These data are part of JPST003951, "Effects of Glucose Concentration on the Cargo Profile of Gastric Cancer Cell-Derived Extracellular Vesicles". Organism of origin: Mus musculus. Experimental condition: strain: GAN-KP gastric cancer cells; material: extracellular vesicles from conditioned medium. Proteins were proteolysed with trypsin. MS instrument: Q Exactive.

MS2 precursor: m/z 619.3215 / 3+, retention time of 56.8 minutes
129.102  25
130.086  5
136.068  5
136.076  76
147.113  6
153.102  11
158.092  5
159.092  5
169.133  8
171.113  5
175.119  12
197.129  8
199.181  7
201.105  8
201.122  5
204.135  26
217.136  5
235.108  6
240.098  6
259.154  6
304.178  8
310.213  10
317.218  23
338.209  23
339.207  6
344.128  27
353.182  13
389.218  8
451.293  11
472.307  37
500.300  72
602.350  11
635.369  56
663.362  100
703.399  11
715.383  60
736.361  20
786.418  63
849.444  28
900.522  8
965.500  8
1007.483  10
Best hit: RFPVYPMDFTDGIIGK
Conf.: 99%
Chemical formula: C87H130N20O23S
Calculated monoisotopic mass: 1854.9338 Da
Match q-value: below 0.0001
From protein: Solute carrier family 4 member 11 (Slc4a11, A2AJN7)
Residues: 322-337
Protein's organism: Mus musculus
Precursor neutral mass: 1854.943 Da
Order taken from the database: R1-F2, P6-M7, D8-F9, D11-I13
Ions assigned: 129.102 -> y1-H2O; 130.086 -> y1-NH3; 136.076 -> immonium Y; 147.113 -> y1; 169.133 -> int PV-CO; 171.113 -> int GI; 197.129 -> int PV; 201.122 -> b3^2; 204.135 -> y2; 304.178 -> b2; 317.218 -> y3; 344.128 -> int PMD; 472.307 -> a4; 500.300 -> b4; 602.350 -> y6; 635.369 -> a5; 663.362 -> b5; 703.399 -> y7; 965.500 -> y9